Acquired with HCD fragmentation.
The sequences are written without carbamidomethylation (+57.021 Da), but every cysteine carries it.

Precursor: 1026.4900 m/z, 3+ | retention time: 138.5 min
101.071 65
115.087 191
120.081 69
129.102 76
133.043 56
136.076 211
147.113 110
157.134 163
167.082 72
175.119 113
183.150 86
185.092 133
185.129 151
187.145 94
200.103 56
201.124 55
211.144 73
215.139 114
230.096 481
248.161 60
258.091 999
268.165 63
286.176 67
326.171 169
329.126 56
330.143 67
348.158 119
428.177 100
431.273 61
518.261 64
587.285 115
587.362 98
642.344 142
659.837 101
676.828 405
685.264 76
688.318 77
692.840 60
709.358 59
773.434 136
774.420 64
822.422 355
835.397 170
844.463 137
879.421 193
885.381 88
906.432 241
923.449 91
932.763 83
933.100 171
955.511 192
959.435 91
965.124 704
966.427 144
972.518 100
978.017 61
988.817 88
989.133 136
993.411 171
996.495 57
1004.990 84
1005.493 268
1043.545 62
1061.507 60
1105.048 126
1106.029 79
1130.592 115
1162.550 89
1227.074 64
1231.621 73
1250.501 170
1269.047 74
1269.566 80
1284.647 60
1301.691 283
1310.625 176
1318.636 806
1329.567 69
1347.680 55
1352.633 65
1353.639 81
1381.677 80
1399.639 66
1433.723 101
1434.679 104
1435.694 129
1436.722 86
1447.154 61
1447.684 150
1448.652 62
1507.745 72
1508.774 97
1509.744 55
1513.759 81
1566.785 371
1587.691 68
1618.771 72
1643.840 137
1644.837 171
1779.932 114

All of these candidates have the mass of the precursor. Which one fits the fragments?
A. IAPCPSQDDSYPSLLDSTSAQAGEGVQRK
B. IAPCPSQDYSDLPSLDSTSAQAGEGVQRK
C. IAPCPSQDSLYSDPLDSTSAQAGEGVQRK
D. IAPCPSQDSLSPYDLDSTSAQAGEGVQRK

C, IAPCPSQDSLYSDPLDSTSAQAGEGVQRK. Totals of matched b and y ions: 16 for A, 16 for B, 21 for C and 18 for D.

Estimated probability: 99%
Assignments:
m/z 147.113: y1 +K
m/z 431.273: y3 +QR
m/z 587.362: y5 +GV
m/z 773.434: y7 +GE
m/z 844.463: y8 +A
m/z 972.518: y9 +Q
m/z 1043.545: y10 +A
m/z 1130.592: y11 +S
m/z 1231.621: y12 +T
m/z 659.837: y13^2 +S
m/z 1433.723: y14 +D
m/z 1643.840: y16 +PL
m/z 822.422: y16^2
m/z 923.449: y18^2 +SD
m/z 1004.990: y19^2 +Y
m/z 1061.507: y20^2 +L
m/z 1105.048: y21^2 +S
m/z 1162.550: y22^2 +D
m/z 1318.636: y25^2 +PSQ
m/z 932.763: y26^3 +C
m/z 1447.154: y27^2 +P
m/z 185.129: b2 +IA
m/z 129.102: y1-18
m/z 955.511: y9-17
m/z 157.134: a2
m/z 326.171: DPL internal
m/z 329.126: APC internal
m/z 428.177: PSQD internal
m/z 685.264: PCPSQD internal
m/z 101.071: imm. Q
m/z 133.043: imm. C(cam)
m/z 136.076: imm. Y
m/z 933.100: y26^3 iso1
m/z 1644.837: y16 iso1